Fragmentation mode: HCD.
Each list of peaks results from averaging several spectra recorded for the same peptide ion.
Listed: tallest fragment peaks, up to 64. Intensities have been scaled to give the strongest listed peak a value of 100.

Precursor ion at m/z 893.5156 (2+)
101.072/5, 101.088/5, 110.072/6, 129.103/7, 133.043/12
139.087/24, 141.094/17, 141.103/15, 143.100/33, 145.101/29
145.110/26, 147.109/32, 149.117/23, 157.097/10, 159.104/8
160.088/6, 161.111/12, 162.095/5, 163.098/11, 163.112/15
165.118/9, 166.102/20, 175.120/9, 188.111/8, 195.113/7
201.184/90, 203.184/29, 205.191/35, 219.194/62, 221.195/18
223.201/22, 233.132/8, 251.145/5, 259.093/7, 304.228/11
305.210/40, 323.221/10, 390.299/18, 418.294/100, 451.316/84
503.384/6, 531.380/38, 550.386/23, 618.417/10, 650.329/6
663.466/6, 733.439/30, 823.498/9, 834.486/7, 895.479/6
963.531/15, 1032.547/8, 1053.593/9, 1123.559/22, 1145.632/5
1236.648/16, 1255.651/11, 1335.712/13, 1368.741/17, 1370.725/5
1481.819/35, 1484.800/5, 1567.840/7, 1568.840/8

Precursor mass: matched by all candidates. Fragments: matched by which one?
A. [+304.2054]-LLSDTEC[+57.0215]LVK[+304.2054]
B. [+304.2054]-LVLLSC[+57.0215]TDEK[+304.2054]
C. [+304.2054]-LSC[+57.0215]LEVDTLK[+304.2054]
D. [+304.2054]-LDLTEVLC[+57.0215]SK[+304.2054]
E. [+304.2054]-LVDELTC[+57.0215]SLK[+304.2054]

It's A: [+304.2054]-LLSDTEC[+57.0215]LVK[+304.2054].

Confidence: 0.99
Assigned peaks: 133.04 -> imm. C(cam), 305.21 -> whole tag, 390.30 -> a(1)+, 418.29 -> b(1)+, 451.32 -> y(1)+, 503.38 -> a(2)+, 531.38 -> b(2)+, 550.39 -> y(2)+, 618.42 -> b(3)+, 663.47 -> y(3)+, 733.44 -> b(4)+, 823.50 -> y(4)+, 834.49 -> b(5)+, 963.53 -> b(6)+, 1053.59 -> y(6)+, 1123.56 -> b(7)+, 1236.65 -> b(8)+, 1255.65 -> y(8)+, 1335.71 -> b(9)+, 1368.74 -> y(9)+